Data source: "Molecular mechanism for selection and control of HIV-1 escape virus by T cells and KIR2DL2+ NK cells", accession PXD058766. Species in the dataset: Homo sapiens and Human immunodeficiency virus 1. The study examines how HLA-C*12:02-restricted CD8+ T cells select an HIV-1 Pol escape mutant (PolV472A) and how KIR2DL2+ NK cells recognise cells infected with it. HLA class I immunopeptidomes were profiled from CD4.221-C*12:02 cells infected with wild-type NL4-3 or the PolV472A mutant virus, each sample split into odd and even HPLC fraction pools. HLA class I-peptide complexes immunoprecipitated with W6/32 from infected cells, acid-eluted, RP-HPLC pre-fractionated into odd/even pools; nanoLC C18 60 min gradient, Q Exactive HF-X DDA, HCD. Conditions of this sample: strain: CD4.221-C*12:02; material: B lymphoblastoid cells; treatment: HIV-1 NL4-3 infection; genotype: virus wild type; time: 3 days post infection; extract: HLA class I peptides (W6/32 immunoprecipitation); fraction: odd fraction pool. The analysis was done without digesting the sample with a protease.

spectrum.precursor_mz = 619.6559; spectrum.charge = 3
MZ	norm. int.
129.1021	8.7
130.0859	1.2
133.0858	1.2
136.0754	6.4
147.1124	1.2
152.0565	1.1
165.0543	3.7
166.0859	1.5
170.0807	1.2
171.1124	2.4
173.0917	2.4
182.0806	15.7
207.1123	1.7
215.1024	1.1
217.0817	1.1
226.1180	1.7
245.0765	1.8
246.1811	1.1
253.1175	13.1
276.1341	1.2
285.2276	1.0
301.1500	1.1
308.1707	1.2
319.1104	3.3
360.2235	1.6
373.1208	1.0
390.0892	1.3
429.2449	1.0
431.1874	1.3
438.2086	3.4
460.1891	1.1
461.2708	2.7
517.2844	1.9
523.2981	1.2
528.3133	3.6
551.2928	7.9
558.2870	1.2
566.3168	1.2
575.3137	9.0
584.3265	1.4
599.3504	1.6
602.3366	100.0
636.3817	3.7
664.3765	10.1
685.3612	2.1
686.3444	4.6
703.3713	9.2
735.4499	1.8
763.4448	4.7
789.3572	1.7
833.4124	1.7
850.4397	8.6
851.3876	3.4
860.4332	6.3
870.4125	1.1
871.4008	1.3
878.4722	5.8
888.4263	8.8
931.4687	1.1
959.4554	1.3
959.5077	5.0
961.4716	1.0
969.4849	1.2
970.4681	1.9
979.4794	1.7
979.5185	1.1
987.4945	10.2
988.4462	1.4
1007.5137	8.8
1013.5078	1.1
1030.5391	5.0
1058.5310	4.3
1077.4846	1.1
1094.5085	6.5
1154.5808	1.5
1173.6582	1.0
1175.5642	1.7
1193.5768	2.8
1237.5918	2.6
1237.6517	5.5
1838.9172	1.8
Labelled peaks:
y1 +K: 147.1124
y2 +V: 246.1811
y3 +N: 360.2235
y4 +T: 461.2708
y5 +N: 575.3137
y6 +Q: 703.3713
y7 +F: 850.4397
y8 +E: 979.4794
y9 +D: 1094.5085
y10 +V: 1193.5768
b3 +DKG: 301.1500
b4 +H: 438.2086
b5 +I: 551.2928
b6 +I: 664.3765
b7 +V: 763.4448
b8 +D: 878.4722
b9 +E: 1007.5137
b10 +F: 1154.5808
y1-H2O: 129.1021
y1-NH3: 130.0859
y5-NH3: 558.2870
y6-H2O: 685.3612
y6-NH3: 686.3444
y7-NH3: 833.4124
y8-H2O: 961.4716
y9-NH3: 1077.4846
y10-H2O: 1175.5642
b2-H2O: 226.1180
a5: 523.2981
a6: 636.3817
a7: 735.4499
a9: 979.5185
GHI internal: 308.1707
Matches:
- DKGHIIVDEFQNTNVK - almost certain
Theoretical neutral mass: 1855.9428 Da | Explained intensity: 33% | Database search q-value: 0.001 | Source protein: Glutathione reductase, mitochondrial (GSR, P00390) | Residues: 353-368 | Precursor neutral mass: 1855.946 Da